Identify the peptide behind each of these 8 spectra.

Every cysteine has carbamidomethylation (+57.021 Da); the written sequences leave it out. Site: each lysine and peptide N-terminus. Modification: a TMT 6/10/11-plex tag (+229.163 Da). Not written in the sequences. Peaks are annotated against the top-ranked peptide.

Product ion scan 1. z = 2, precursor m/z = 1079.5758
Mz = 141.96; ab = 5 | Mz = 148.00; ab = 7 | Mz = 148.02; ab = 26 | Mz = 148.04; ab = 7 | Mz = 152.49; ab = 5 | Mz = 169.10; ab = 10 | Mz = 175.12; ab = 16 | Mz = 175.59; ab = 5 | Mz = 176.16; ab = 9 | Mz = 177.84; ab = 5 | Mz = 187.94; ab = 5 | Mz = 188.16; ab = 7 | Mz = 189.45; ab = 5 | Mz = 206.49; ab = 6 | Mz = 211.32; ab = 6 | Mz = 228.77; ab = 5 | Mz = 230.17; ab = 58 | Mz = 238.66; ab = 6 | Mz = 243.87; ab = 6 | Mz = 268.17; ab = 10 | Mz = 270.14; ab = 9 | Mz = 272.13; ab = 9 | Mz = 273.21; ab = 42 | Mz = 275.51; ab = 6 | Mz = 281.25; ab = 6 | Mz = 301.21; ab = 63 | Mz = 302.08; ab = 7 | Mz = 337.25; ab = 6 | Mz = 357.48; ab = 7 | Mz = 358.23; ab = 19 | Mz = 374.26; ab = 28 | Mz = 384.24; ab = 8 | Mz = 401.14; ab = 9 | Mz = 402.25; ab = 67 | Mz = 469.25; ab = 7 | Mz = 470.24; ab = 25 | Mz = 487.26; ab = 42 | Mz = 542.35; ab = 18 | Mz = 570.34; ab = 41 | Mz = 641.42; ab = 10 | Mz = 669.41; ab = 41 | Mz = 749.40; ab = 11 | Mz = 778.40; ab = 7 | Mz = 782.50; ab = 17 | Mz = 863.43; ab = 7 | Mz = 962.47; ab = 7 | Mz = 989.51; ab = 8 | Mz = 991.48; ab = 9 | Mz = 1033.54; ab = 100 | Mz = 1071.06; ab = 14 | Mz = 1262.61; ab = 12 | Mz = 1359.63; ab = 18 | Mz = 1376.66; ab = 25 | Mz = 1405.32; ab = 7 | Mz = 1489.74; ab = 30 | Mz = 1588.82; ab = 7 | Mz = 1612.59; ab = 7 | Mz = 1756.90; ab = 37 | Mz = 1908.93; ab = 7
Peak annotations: 169.10 (internal-PA), 175.12 (y1), 230.17 (whole tag), 268.17 (internal-PAV), 270.14 (internal-TPA), 272.13 (y2-17), 273.21 (a1), 301.21 (b1), 374.26 (a2), 384.24 (b2-18), 401.14 (internal-NNDG), 402.25 (b2), 469.25 (y4-18), 470.24 (y4-17), 487.26 (y4), 542.35 (a4), 570.34 (b4), 641.42 (a5), 669.41 (b5), 749.40 (y6), 782.50 (b6), 863.43 (y7), 1033.54 (y9), 1071.06 (prec-17(2+)), 1262.61 (y11), 1359.63 (y12-17), 1376.66 (y12), 1489.74 (y13), 1588.82 (y14), 1756.90 (y16)
First choice: ATPAVINNDGLNYVPTNR - near certain, 99%
PTMs: only the fixed ones | Bonds covered: 11 of 17 | Residues whose order the peaks leave open: P3-A4, N8-D9, G10-L11, Y13-V14, P15-N17

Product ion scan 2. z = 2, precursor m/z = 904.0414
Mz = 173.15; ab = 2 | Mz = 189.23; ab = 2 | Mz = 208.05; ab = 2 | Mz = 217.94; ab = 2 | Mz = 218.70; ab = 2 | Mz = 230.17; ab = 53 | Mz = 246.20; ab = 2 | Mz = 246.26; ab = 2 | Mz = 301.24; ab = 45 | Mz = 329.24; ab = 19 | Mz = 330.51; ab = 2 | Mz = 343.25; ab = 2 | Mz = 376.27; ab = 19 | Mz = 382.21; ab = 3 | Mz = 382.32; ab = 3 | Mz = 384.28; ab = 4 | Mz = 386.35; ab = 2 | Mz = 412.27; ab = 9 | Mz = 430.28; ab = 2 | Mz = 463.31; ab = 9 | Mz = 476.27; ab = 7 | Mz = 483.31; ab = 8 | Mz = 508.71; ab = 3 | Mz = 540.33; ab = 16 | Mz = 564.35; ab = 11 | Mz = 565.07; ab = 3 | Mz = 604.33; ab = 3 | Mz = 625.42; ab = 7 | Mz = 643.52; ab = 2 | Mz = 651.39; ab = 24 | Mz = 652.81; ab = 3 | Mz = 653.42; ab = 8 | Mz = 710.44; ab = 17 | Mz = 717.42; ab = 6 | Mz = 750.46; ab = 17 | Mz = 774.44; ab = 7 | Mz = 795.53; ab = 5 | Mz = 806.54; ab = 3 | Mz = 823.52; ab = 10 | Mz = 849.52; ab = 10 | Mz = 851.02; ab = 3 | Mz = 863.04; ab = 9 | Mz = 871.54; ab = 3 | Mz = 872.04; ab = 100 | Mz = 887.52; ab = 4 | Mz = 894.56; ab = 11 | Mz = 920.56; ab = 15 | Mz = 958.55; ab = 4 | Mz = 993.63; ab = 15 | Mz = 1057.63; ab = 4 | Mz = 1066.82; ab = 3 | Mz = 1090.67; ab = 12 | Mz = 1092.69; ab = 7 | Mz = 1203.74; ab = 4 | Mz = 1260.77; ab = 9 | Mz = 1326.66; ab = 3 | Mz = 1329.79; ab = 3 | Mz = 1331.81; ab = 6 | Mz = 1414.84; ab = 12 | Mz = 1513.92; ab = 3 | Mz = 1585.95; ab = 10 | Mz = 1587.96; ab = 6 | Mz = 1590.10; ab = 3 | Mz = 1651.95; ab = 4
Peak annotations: 230.17 (whole tag), 301.24 (a1), 329.24 (b1), 376.27 (y1), 412.27 (b2-64), 463.31 (y2), 476.27 (b2), 483.31 (b3-64), 540.33 (b4-64), 564.35 (y3), 604.33 (b4), 651.39 (y4), 653.42 (b5-64), 710.44 (b6-64), 717.42 (b5), 750.46 (y5), 774.44 (b6), 823.52 (b7-64), 849.52 (y6), 872.04 (prec-64(2+)), 887.52 (b7), 894.56 (b8-64), 920.56 (y7), 958.55 (b8), 993.63 (b9-64), 1057.63 (b9), 1090.67 (y9), 1092.69 (b10-64), 1203.74 (y10), 1260.77 (y11), 1331.81 (y12), 1414.84 (y13-64)
First choice: VM[+15.9949]AGLGIAVVSTSK - near certain, 99%
PTMs: oxidation on M2 | Bonds covered: 13 of 13 | Residues whose order the peaks leave open: none

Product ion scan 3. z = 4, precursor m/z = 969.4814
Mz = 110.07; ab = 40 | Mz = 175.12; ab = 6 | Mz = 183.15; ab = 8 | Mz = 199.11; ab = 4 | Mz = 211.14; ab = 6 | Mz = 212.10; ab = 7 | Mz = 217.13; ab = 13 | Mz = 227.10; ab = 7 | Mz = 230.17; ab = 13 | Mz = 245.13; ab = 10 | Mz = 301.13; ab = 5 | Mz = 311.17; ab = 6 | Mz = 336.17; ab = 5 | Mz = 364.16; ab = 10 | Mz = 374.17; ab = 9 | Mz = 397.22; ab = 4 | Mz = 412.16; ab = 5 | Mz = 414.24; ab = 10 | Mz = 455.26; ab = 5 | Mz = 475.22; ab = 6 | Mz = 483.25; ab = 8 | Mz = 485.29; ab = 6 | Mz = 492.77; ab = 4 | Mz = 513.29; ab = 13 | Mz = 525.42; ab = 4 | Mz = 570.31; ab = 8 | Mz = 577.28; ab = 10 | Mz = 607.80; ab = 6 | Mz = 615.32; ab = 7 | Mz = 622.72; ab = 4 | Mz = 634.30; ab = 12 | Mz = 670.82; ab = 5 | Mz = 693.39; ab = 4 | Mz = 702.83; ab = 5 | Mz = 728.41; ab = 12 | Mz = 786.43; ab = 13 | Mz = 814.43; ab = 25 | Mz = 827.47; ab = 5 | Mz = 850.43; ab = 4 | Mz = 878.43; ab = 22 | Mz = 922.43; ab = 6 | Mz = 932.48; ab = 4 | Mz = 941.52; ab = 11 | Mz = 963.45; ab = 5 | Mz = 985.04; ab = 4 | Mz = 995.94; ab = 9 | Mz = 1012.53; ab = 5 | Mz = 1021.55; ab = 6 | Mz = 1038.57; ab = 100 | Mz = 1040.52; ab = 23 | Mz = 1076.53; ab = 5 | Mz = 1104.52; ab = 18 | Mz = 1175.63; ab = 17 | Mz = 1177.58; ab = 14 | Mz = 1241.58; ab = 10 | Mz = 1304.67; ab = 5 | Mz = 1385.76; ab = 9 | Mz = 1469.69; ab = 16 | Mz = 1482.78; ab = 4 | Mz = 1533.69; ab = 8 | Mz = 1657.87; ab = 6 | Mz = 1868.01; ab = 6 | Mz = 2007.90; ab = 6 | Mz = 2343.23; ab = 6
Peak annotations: 110.07 (imm H), 175.12 (y1), 183.15 (internal-PL-28), 199.11 (internal-TP), 211.14 (internal-PL), 212.10 (internal-NP), 217.13 (internal-PF-28), 227.10 (internal-PE), 230.17 (whole tag), 245.13 (internal-PF), 301.13 (internal-HY), 311.17 (internal-PNV), 364.16 (internal-PEH), 374.17 (internal-FPE), 397.22 (y4-17), 414.24 (y4), 475.22 (internal-PFET), 483.25 (internal-PLGTN), 513.29 (b3-64), 570.31 (b4-64), 577.28 (b3), 615.32 (y6), 634.30 (b4), 693.39 (y13(2+)), 702.83 (b10(2+)), 728.41 (y7), 814.43 (b6-64), 827.47 (y8), 850.43 (a6), 878.43 (b6), 941.52 (y9), 985.04 (y19(2+)), 1021.55 (y10-17), 1038.57 (y10), 1040.52 (b8-64), 1076.53 (a8), 1104.52 (b8), 1175.63 (y11), 1177.58 (b9-64), 1241.58 (b9), 1385.76 (y13), 1469.69 (b11-64), 1482.78 (y14-17), 1533.69 (b11), 1657.87 (y16), 1868.01 (y18), 2007.90 (b15)
First choice: M[+15.9949]AEGPFPEHYEPFETPLGTNPLHPNVISNPAAR - near certain, 99%
PTMs: oxidation on M1 | Bonds covered: 19 of 32 | Residues whose order the peaks leave open: M1-E3, P5-F6, P7-E8, P12-E14, P16-L17, G18-N20, P21-L22, S28-N29, P30-A32

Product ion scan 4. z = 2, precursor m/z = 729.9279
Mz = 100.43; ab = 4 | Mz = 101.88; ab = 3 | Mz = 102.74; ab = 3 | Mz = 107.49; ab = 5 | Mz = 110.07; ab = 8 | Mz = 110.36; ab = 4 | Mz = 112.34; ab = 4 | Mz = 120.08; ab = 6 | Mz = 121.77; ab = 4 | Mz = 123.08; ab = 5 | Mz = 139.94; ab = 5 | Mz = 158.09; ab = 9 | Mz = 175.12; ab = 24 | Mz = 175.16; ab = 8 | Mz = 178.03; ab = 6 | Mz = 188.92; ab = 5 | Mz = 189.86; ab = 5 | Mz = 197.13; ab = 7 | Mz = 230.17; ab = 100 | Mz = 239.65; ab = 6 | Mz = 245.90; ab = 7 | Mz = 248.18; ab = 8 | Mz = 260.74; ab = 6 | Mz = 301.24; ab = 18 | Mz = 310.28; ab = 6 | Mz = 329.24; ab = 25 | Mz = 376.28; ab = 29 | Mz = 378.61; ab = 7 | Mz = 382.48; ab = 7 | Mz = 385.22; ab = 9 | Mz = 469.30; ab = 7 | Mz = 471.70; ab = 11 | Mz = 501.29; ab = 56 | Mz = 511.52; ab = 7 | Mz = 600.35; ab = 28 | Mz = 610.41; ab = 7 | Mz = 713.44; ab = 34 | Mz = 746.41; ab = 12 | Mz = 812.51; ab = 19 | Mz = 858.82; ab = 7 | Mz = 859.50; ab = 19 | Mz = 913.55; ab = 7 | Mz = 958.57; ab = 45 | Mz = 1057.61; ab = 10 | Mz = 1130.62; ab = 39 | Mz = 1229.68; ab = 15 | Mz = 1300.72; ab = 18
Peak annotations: 158.09 (y1-17), 175.12 (y1), 230.17 (whole tag), 301.24 (a1), 329.24 (b1), 385.22 (y4-17), 501.29 (b3), 600.35 (b4), 713.44 (b5), 746.41 (y8), 812.51 (b6), 859.50 (y9), 913.55 (b7), 958.57 (y10), 1057.61 (b9), 1130.62 (y12)
First choice: VGDVLVTSGLGGR - near certain, 99%
PTMs: only the fixed ones | Bonds covered: 8 of 12 | Residues whose order the peaks leave open: G2-D3, S8-G9, L10-G12

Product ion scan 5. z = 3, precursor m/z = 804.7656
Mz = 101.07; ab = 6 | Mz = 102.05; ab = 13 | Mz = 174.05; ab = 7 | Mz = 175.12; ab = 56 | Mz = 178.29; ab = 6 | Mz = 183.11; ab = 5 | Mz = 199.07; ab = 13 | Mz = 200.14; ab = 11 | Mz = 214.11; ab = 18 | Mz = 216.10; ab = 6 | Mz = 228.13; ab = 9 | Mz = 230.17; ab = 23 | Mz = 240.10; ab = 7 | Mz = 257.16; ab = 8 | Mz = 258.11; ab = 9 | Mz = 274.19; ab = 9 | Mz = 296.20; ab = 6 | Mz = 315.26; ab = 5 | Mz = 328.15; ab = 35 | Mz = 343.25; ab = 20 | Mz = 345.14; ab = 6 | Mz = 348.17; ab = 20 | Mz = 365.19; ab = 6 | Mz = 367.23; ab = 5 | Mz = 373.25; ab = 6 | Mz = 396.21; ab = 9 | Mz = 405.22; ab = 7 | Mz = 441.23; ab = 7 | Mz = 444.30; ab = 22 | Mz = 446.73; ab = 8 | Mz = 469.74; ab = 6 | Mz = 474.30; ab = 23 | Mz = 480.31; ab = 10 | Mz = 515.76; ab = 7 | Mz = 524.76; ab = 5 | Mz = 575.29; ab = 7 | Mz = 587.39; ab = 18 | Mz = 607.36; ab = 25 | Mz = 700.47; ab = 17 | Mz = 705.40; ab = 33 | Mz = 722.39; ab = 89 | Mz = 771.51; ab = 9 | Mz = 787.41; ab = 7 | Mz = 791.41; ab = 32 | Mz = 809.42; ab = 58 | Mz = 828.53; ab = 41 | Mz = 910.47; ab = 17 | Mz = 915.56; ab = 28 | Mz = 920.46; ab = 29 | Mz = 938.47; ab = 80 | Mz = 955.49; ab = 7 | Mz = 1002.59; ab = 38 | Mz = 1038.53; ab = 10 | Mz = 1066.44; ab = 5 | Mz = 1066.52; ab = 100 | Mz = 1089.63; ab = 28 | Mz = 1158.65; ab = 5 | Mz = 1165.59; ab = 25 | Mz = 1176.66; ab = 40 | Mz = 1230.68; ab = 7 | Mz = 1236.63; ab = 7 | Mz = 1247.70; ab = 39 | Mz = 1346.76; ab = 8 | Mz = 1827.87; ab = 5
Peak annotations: 101.07 (imm Q), 102.05 (imm E), 175.12 (y1), 200.14 (internal-QV-28), 216.10 (internal-SGA), 228.13 (internal-QV), 230.17 (whole tag), 240.10 (internal-EQ-18), 257.16 (y2-17), 258.11 (internal-EQ), 274.19 (y2), 315.26 (a1), 343.25 (b1), 345.14 (internal-SEQ), 373.25 (y3), 444.30 (b2), 474.30 (y4), 587.39 (y5), 607.36 (b3), 700.47 (y6), 722.39 (b4), 771.51 (y7), 791.41 (b5-18), 809.42 (b5), 828.53 (y8), 910.47 (a6), 915.56 (y9), 920.46 (b6-18), 938.47 (b6), 1002.59 (y10), 1038.53 (a7), 1066.52 (b7), 1089.63 (y11), 1158.65 (y12-18), 1165.59 (b8), 1176.66 (y12), 1236.63 (b9), 1247.70 (y13), 1346.76 (y14)
First choice: ITYDSEQVASSSSGALITVVR - near certain, 99%
PTMs: only the fixed ones | Bonds covered: 20 of 20 | Residues whose order the peaks leave open: none

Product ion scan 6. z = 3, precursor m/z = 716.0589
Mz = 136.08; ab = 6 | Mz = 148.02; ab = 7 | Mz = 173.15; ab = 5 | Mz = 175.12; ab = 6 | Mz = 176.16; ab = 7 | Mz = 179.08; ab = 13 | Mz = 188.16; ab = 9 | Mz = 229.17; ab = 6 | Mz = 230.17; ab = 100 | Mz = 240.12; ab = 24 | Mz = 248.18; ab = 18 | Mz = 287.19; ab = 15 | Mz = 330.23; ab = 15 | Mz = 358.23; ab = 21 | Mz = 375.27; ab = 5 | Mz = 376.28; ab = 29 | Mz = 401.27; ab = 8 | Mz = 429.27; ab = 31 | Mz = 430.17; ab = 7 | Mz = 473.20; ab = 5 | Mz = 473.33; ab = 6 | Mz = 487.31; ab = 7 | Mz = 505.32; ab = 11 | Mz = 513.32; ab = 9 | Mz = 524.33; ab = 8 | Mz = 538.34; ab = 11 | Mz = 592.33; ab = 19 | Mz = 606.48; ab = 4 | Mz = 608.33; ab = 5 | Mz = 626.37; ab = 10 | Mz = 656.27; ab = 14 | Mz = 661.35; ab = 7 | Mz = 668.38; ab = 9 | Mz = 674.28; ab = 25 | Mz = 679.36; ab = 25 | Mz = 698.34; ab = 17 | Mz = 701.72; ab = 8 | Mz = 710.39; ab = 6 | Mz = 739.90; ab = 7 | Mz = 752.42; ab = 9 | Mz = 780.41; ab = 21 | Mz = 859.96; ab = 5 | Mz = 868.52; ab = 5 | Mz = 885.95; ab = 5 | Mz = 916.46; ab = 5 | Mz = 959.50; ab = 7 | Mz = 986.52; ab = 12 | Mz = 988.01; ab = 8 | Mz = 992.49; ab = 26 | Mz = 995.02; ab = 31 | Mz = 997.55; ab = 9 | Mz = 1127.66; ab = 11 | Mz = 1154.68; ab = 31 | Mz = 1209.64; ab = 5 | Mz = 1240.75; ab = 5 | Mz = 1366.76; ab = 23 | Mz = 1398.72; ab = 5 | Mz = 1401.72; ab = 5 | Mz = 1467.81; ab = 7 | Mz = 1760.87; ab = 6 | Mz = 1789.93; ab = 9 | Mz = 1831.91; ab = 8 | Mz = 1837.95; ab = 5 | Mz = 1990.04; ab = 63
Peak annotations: 136.08 (imm Y), 230.17 (whole tag), 287.19 (b1), 330.23 (a2), 358.23 (b2), 376.28 (y1), 401.27 (a3), 429.27 (b3), 487.31 (y2-18), 505.32 (y2), 513.32 (y4(2+)), 592.33 (b4), 661.35 (b5-18), 668.38 (y3), 679.36 (b5), 710.39 (prec-17(3+)), 739.90 (b10(2+)), 752.42 (a6), 780.41 (b6), 885.95 (b12(2+)), 992.49 (b8), 1154.68 (y5), 1366.76 (y7), 1467.81 (y8)
First choice: GAAYSTPDEKYEK - near certain, 99%
PTMs: only the fixed ones | Bonds covered: 11 of 12 | Residues whose order the peaks leave open: P7-D8

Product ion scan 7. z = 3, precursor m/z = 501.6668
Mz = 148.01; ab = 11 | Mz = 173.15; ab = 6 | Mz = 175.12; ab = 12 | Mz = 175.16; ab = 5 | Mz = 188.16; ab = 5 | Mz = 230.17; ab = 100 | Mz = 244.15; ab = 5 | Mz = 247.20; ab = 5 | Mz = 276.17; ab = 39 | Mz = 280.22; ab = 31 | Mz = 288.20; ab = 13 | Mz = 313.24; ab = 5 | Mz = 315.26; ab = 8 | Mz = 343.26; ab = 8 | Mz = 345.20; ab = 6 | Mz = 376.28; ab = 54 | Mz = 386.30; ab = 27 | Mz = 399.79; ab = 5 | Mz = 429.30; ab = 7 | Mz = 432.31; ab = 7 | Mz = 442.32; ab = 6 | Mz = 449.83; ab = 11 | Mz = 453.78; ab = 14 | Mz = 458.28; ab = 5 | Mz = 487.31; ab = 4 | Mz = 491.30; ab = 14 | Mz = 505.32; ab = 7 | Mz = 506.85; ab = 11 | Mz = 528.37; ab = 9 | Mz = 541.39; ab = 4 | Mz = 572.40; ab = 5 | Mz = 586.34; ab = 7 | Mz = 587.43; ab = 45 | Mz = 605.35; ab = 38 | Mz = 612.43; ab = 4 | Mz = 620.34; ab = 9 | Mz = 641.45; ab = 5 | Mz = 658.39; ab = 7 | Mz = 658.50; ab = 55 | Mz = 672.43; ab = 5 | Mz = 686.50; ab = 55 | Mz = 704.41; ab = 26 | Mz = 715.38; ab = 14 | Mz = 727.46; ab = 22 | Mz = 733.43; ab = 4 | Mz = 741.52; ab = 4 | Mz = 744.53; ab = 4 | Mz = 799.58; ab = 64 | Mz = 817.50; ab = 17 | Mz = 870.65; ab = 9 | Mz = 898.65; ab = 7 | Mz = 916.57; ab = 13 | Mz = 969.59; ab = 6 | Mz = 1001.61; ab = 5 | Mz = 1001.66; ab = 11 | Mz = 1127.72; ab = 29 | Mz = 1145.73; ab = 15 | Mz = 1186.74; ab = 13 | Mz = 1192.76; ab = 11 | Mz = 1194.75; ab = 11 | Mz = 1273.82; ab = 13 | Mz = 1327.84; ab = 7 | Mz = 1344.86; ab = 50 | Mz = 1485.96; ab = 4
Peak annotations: 230.17 (whole tag), 376.28 (y1), 449.83 (b4(2+)), 491.30 (y2), 506.85 (b5(2+)), 587.43 (b1), 605.35 (y3), 658.50 (a2), 686.50 (b2), 704.41 (y4), 799.58 (b3), 817.50 (y5), 870.65 (a4), 898.65 (b4), 916.57 (y6), 1127.72 (b6)
First choice: KVLVNDK - near certain, 99%
PTMs: only the fixed ones | Bonds covered: 6 of 6 | Residues whose order the peaks leave open: none

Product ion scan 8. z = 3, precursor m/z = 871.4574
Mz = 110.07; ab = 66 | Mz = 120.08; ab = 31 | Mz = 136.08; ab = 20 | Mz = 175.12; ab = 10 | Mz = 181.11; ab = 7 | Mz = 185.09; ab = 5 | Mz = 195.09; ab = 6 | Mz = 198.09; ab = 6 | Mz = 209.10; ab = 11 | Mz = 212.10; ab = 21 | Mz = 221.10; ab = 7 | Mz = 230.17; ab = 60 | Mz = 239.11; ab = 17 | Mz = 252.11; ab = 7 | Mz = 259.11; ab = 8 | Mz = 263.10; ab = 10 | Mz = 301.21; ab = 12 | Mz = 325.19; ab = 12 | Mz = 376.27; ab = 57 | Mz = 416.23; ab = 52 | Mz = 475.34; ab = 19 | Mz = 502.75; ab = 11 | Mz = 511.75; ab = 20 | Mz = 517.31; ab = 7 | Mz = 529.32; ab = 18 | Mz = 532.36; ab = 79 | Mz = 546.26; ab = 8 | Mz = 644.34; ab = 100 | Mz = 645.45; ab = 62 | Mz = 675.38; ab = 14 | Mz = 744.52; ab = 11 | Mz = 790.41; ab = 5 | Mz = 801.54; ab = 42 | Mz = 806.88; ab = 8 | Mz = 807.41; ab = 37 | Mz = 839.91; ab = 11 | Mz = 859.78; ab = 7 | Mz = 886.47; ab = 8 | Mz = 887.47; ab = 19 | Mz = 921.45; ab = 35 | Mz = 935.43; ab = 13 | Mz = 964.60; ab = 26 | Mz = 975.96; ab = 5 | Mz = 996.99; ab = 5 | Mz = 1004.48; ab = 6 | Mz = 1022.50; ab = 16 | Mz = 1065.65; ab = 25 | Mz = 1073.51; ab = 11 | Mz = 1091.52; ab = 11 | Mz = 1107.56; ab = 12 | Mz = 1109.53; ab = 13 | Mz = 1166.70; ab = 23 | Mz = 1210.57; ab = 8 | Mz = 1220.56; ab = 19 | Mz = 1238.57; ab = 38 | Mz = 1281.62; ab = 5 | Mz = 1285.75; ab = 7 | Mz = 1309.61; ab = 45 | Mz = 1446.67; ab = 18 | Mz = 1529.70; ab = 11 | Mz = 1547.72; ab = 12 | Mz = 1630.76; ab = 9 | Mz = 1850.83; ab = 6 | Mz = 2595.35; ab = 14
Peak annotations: 110.07 (imm H), 136.08 (imm Y), 181.11 (internal-AH-28), 209.10 (internal-AH), 221.10 (internal-HT-18), 230.17 (whole tag), 239.11 (internal-HT), 301.21 (b1), 376.27 (y1), 416.23 (b2), 475.34 (y2), 529.32 (b3), 532.36 (y3), 644.34 (b4), 645.45 (y4), 744.52 (y5), 801.54 (y6), 807.41 (b5), 921.45 (b6), 964.60 (y7), 1004.48 (b7-18), 1022.50 (b7), 1065.65 (y8), 1091.52 (b8-18), 1109.53 (b8), 1166.70 (y9), 1210.57 (a9), 1220.56 (b9-18), 1238.57 (b9), 1281.62 (a10), 1285.75 (y10-18), 1309.61 (b10), 1446.67 (b11), 1529.70 (b12-18), 1547.72 (b12), 1630.76 (b13-18), 1850.83 (b15-18)
First choice: ADIDYNTSEAHTTYGVIGVK - near certain, 99%
PTMs: only the fixed ones | Bonds covered: 19 of 19 | Residues whose order the peaks leave open: none

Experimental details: Proteolysis: trypsin. Instrument of acquisition: Orbitrap Fusion Lumos.